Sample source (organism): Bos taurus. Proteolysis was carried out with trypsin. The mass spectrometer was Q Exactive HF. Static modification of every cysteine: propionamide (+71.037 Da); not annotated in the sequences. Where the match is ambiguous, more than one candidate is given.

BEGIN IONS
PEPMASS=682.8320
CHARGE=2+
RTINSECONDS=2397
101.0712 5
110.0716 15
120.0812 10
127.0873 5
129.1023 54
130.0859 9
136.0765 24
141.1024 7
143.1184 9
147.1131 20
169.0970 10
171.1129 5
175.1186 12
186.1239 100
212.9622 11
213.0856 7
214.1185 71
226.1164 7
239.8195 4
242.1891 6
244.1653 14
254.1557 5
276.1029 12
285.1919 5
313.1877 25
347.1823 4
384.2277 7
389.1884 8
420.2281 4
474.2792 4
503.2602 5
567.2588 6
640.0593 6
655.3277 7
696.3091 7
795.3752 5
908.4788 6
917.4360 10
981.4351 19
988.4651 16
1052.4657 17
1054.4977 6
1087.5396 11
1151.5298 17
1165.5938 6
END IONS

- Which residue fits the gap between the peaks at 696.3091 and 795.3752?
  Gap 99.0661: valine (V), residue mass 99.0684.

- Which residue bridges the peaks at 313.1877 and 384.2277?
  Observed 71.0400, residue mass 71.0371, matched to alanine (A).

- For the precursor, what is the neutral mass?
  The value is 1363.649 Da, the product of (m/z − 1.00728) and 2.

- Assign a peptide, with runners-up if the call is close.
  #1 NVVAGEVEM[Oxidation]SWK (very high, 99%)

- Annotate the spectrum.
  147.1131 [y1], 420.2281 [y3], 567.2588 [y4], 696.3091 [y5], 795.3752 [y6], 981.4351 [y8], 1052.4657 [y9], 1151.5298 [y10], 214.1185 [b2], 313.1877 [b3], 384.2277 [b4], 129.1023 [y1-H2O], 130.0859 [y1-NH3], 503.2602 [y4-CH4SO], 389.1884 [y6-H2O²⁺], 917.4360 [y8-CH4SO], 1087.5396 [y10-CH4SO], 186.1239 [a2], 285.1919 [a3], 143.1184 [internal-VA-CO], 171.1129 [internal-VA]

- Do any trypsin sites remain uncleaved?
  None.

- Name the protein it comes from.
  Villin-1 (VIL1, Q3SZP7), residues 147 to 158.

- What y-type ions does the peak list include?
  y1, y3, y4, y5, y6, y8, y9 and y10.